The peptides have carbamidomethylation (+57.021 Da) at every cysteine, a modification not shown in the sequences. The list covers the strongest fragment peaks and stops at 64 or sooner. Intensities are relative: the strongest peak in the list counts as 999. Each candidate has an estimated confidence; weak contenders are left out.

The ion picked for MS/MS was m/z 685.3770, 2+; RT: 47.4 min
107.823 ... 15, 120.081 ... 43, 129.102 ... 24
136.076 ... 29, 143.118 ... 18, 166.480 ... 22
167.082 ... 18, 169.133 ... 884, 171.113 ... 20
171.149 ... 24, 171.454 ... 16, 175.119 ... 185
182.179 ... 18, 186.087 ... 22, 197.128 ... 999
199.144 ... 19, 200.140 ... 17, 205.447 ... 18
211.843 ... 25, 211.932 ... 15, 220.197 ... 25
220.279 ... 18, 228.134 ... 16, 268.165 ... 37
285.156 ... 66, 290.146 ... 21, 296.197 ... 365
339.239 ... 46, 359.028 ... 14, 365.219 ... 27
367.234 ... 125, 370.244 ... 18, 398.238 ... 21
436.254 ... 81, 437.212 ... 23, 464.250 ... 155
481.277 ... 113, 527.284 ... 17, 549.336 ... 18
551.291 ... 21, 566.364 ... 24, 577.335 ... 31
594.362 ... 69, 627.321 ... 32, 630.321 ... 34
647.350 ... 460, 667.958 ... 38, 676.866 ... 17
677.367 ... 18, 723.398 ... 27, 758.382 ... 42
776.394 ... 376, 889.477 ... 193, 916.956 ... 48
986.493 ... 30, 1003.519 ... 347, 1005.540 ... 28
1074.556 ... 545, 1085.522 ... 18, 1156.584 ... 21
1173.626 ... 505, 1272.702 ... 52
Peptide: PVVANIEPLFDR (99%)
Formula: C63H100N16O18
Theoretical neutral mass: 1368.7402 Da
Mass error: -0.5 ppm
Share of listed intensity explained: 90%
Protein: Prolyl hydroxylase EGLN2 (EGLN2, Q96KS0)
Location: 335-346
Taxon: Homo sapiens
Precursor neutral mass: 1368.739 Da
Order not shown by the fragments: P8-L9
Assignments:
120.081,immonium F
143.118,internal-VA-CO
169.133,a2+
171.113,internal-VA
171.149,internal-VV-CO
175.119,y1+
186.087,internal-AN
197.128,b2+
199.144,internal-VV
200.140,internal-NI-CO
228.134,internal-NI
285.156,internal-VAN
290.146,y2+
296.197,b3+
339.239,a4+
367.234,b4+
398.238,internal-VANI
437.212,y3+
464.250,b5-NH3+
481.277,b5+
566.364,a6+
577.335,b6-NH3+
594.362,b6+
630.321,y5-NH3+
647.350,y5+
676.866,precursor-NH3++
677.367,precursor-NH3++ M+1
723.398,b7+
758.382,y6-H2O+
776.394,y6+
889.477,y7+
986.493,y8-NH3+
1003.519,y8+
1074.556,y9+
1173.626,y10+
1272.702,y11+

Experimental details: Biological source: Homo sapiens. Experimental condition: strain: HEK293T; medium: DMEM with 10% fetal calf serum and 2 mM glutamine; method: Q Exactive, HCD, label-free. Peptides were generated by digestion with trypsin. The peptide ions were fragmented by HCD.